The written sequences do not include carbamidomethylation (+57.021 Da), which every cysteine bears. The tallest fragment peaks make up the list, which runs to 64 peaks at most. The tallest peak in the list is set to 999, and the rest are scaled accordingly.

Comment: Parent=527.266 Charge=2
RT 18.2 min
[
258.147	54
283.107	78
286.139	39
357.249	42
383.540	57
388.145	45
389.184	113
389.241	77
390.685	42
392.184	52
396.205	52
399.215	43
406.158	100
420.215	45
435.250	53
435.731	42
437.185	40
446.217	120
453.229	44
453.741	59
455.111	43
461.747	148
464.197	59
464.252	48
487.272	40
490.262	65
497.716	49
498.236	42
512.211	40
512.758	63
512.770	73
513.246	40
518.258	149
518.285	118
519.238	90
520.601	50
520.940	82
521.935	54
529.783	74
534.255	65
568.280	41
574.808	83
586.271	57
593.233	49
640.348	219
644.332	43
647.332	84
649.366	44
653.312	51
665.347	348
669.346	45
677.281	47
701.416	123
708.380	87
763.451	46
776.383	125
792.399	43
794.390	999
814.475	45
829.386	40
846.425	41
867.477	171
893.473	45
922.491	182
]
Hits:
#1 MKEFEIEK - 99%
Modifications: none
Calculated mass: 1052.5212 Da
Intensity explained: 46%
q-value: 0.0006
Neutral mass: 1052.517 Da
Order taken from the database: I6-K8
Peak identities: y3 389.241, y4 518.285, y5 665.347, y6 794.390, y7 922.491, y7++ 461.747, b3 389.184, y2-H2O 258.147, y5-H2O 647.332, y6-H2O 776.383, y7-NH3++ 453.229, prec-H2O++ 518.258, internal EFE 406.158, internal KEFE 534.255

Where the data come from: The biological material was derived from Flavobacterium sp. F52. Recorded for this sample: strain: DSM2064 (UW101); material: whole cells; medium: minimal A medium with xyloglucan. Enzyme: trypsin. What were the spectra measured on? Orbitrap Fusion.